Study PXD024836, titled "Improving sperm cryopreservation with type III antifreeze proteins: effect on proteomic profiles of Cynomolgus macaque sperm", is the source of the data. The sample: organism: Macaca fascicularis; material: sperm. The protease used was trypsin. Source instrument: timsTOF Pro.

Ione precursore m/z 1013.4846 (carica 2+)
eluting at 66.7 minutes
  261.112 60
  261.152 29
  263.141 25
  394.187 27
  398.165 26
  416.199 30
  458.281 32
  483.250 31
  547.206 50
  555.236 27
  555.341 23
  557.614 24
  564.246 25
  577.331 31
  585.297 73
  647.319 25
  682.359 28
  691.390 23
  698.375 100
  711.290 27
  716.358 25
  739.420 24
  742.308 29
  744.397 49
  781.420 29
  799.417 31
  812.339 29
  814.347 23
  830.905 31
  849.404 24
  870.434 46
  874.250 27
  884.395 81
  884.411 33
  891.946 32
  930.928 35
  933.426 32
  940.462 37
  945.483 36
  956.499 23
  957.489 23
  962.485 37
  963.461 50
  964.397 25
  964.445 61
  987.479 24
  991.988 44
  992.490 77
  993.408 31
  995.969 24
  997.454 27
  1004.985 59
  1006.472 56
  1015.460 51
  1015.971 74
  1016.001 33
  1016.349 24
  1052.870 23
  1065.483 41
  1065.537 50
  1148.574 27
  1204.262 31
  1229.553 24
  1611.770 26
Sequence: unknown
Measured neutral mass: 2024.955 Da